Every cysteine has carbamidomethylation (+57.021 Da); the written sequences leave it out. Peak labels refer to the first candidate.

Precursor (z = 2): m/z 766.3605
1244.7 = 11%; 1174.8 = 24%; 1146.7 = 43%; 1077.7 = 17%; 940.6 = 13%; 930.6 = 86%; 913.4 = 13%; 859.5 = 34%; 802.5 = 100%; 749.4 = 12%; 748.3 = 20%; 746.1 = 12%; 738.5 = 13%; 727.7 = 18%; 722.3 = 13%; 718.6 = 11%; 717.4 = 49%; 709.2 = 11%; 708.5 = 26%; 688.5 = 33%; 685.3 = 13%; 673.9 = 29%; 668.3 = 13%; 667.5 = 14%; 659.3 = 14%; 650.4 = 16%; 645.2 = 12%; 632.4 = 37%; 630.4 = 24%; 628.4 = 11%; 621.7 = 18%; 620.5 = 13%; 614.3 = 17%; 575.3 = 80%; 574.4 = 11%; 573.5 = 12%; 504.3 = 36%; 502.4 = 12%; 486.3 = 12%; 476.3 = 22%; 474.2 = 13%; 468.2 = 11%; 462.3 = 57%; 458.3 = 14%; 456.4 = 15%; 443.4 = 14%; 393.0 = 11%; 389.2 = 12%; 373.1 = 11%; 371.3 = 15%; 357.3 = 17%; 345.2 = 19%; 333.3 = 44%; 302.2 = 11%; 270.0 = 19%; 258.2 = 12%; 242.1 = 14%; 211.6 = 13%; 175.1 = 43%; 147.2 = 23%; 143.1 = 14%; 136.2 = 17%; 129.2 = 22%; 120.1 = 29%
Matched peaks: y3 333.3, y4 462.3, y5 575.3, y6 688.5, y7 802.5, y8 930.6, y9 1077.7, y10 1244.7, y2-H2O 258.2, y8-NH3 913.4, y10-H3PO4 1146.7, y12-H3PO4++ 673.9, b4-H3PO4 357.3, b5-H3PO4 504.3, b6-H3PO4 632.4, b8-H3PO4 859.5, a2 147.2, b2 or y1 175.1, precursor-H3PO4++ 717.4, F immonium 120.1
What it could be:
1. SSIS[Phospho]FQNIIEGTR	95%
Modifications: phosphorylation on S4
Formula: C62H103N18O25P
Bonds covered: 8 of 12
Protein match: Interleukin-1 receptor-associated kinase 3 (IRAK3, Q9Y616)

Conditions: Organism(s): Homo sapiens. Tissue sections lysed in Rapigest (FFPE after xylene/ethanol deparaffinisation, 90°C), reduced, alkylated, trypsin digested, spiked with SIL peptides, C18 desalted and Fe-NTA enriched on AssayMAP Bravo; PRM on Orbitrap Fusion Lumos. The sample: material: formalin-fixed paraffin-embedded brain tissue; clinical group: glioblastoma multiforme. Instrument = Orbitrap Fusion Lumos. Low-resolution MS/MS; allow 0.5 m/z on fragment masses.